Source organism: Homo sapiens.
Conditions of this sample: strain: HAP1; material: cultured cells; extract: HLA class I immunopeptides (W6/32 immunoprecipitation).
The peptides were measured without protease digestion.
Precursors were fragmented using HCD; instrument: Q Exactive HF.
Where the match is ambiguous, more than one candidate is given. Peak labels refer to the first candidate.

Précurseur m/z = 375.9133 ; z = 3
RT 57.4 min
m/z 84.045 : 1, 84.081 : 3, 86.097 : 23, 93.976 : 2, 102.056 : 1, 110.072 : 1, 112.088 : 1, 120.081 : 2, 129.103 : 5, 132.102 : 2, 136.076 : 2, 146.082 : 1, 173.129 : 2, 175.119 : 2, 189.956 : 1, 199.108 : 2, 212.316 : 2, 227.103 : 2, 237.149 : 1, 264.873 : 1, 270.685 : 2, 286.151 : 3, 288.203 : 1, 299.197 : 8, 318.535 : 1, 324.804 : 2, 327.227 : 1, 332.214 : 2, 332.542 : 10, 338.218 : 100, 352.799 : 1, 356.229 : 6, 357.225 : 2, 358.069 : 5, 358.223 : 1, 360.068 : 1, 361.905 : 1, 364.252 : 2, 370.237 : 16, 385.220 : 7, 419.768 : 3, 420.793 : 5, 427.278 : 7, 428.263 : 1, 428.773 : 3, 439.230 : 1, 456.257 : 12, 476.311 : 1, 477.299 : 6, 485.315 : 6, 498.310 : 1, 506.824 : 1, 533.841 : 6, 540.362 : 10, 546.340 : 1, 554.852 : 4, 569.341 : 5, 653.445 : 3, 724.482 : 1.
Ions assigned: 132.102 y1 +L, 288.203 y2 +R, 420.793 y7 2+, 485.315 y8 2+ +E, 286.151 b2 +RE, 385.220 b3 +V, 456.257 b4 +A, 569.341 b5 +L, 419.768 b7 2+ +LR, 427.278 y3-NH3, 540.362 y4-NH3, 270.685 y4-NH3 2+, 653.445 y5-NH3, 327.227 y5-NH3 2+, 724.482 y6-NH3, 476.311 y8-H2O 2+, 439.230 b4-NH3, 357.225 a3, 428.263 a4, 370.237 precursor-NH3 3+, 84.045 Imm-E-H2O, 86.097 Imm-L/I, 102.056 Imm-E, 112.088 Imm-R-NH3
Proposed peptide: REVALLRRL
Estimated probability: 99%
Other candidates: nothing close
PTMs: none; Molecular formula: C49H92N18O12; Precursor mass error: +3.4 ppm; Explained intensity: 38%; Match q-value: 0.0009; Measured neutral mass: 1124.718 Da; Residues whose order the peaks leave open: L6-R7